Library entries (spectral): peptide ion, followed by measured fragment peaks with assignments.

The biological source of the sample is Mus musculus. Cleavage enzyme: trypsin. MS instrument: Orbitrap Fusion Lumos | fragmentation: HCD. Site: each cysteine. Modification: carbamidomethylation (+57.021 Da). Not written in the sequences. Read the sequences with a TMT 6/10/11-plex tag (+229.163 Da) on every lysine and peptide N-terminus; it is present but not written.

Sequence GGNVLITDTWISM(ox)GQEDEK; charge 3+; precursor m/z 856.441
-----
159.09 : 554 imm. W
178.20 : 92
217.08 : 78 internal TD
230.17 : 196 tag ion
300.12 : 104
335.71 : 78
376.28 : 233 y1
392.25 : 77
442.77 : 59
458.26 : 184 b3
505.32 : 375 y2
529.33 : 165 a4
557.32 : 669 b4
620.35 : 266 y3
634.85 : 129
635.35 : 149
642.41 : 86 a5
670.41 : 1000 b5
680.60 : 58
680.85 : 73
731.38 : 69 y4-H2O
749.39 : 265 y4
755.50 : 54 a6
783.49 : 637 b6
877.45 : 94 y5
884.54 : 106 b7
934.47 : 434 y6
999.57 : 424 b8
1017.50 : 115 y7-CH4SO
1056.60 : 51
1082.60 : 312 b9-H2O
1086.52 : 69
1100.61 : 349 b9
1104.54 : 468 y8-CH4SO
1168.53 : 143 y8
1217.62 : 128 y9-CH4SO
1258.70 : 55 a10
1259.70 : 56 a10 iso1
1286.69 : 57 b10
1287.70 : 59 b10 iso1
-----
Assignment confidence: almost certain, 99%

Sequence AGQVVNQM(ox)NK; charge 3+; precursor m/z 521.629
-----
120.08 : 57
136.08 : 54
175.12 : 87
178.20 : 443
226.08 : 51
230.17 : 523 tag ion
249.12 : 60
270.11 : 148
350.21 : 70
358.23 : 110 b2
374.21 : 71
375.25 : 94
376.28 : 585 y1
410.17 : 91
458.29 : 99 a3
463.77 : 49
473.29 : 64 y2-NH3
473.33 : 229
486.29 : 1000 b3
490.32 : 474 y2
496.77 : 86
544.37 : 53
557.26 : 99
557.36 : 229 a4
573.36 : 154 y3-CH4SO
585.36 : 984 b4
602.37 : 64
628.30 : 86
629.30 : 109
637.35 : 106 y3
656.43 : 90 a5
684.39 : 61
684.42 : 262 b5
699.42 : 67
701.41 : 55 y4-CH4SO
766.36 : 69
798.47 : 91 b6
815.46 : 98 y5-CH4SO
884.48 : 69
888.48 : 81
-----
Assignment confidence: almost certain, 99%